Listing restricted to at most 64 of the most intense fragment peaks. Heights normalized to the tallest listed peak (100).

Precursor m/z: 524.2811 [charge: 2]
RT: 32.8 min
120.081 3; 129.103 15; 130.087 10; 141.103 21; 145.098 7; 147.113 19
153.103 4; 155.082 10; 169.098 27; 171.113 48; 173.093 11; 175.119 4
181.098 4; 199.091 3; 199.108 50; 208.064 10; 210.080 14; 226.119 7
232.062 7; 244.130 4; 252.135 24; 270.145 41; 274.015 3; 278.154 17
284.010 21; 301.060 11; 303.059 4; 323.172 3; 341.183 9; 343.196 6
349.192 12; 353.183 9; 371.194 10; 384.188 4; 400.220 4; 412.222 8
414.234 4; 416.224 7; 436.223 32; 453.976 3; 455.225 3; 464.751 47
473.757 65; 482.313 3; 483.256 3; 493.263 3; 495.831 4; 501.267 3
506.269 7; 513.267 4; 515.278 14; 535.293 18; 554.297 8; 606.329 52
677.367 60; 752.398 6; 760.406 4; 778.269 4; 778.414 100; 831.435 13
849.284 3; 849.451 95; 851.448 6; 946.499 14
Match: TPATAAVSAMK
P(correct): 0.99
Molecular formula: C44H78N12O15S | Calculated mass: 1046.5430 Da | Precursor error: +4.4 ppm | Intensity explained: 86% | Bonds covered: 10 of 10 | Protein's organism: Homo sapiens
What each peak is:
120.081 3 = ?; 129.103 15 = y1-H2O; 130.087 10 = y1-NH3; 141.103 21 = PA-CO internal; 145.098 7 = AT-CO internal; 147.113 19 = y1
153.103 4 = ?; 155.082 10 = AT-H2O internal; 169.098 27 = PA internal; 171.113 48 = a2; 173.093 11 = AT internal; 175.119 4 = ?
181.098 4 = b2-H2O; 199.091 3 = ?; 199.108 50 = b2; 208.064 10 = ?; 210.080 14 = ?; 226.119 7 = ATA-H2O internal
232.062 7 = ?; 244.130 4 = ATA internal; 252.135 24 = b3-H2O; 270.145 41 = b3; 274.015 3 = ?; 278.154 17 = y2
284.010 21 = ?; 301.060 11 = ?; 303.059 4 = ?; 323.172 3 = ?; 341.183 9 = PATA internal; 343.196 6 = a4
349.192 12 = y3; 353.183 9 = b4-H2O; 371.194 10 = b4; 384.188 4 = ?; 400.220 4 = ?; 412.222 8 = PATAA internal
414.234 4 = ?; 416.224 7 = y9-H2O^2; 436.223 32 = y4; 453.976 3 = ?; 455.225 3 = ?; 464.751 47 = y10-H2O^2
473.757 65 = y10^2; 482.313 3 = ?; 483.256 3 = ?; 493.263 3 = ?; 495.831 4 = ?; 501.267 3 = ?
506.269 7 = ?; 513.267 4 = b6; 515.278 14 = precursor-H2O^2; 535.293 18 = y5; 554.297 8 = ?; 606.329 52 = y6
677.367 60 = y7; 752.398 6 = b9-H2O; 760.406 4 = y8-H2O; 778.269 4 = ?; 778.414 100 = y8; 831.435 13 = y9-H2O
849.284 3 = ?; 849.451 95 = y9; 851.448 6 = ?; 946.499 14 = y10

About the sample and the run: The sample is from Homo sapiens. The technique used to fragment the peptides was HCD.